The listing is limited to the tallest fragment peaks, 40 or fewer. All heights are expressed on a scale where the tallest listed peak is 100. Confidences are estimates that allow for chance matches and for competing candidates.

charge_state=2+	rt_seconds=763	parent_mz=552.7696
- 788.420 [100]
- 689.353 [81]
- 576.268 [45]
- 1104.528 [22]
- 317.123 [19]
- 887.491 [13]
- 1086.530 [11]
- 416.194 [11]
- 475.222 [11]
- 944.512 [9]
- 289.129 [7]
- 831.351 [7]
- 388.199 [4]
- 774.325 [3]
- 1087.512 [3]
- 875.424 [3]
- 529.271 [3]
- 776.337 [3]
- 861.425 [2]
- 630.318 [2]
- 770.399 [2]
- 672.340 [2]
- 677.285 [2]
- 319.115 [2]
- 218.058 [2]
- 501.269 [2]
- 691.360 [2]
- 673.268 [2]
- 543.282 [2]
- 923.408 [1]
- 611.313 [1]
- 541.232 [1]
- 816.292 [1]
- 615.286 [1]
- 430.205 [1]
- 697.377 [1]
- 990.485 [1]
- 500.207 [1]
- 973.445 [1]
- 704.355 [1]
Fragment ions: y4 (475.222) | y5 +T (576.268) | y6 +I (689.353) | y7 +V (788.420) | y8 +V (887.491) | y9 +G (944.512) | b2 +C[+57.0215]G (218.058) | b3 +V (317.123) | b4 +V (416.194) | b5 +I (529.271) | b6 +T (630.318) | y7-18 (770.399) | a3 (289.129) | a4 (388.199)
Sequence: C[+57.0215]GVVITGENR [confident]
Elemental formula: C44H77N15O16S
Intensity explained: 79%
Bonds covered: 6 of 9
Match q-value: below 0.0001
From protein: adenosine kinase (PDIGIT_LOCUS9495, A0A9W4XSX1)
Residues: 191-200
Species: Periconia digitata
Observed mass: 1103.525 Da

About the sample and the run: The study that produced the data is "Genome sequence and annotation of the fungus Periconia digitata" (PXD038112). The specimen is from Periconia digitata. The sample: strain: Y3 (CNCM I-4278); material: mycelium. The digestion used trypsin. Run on timsTOF Pro.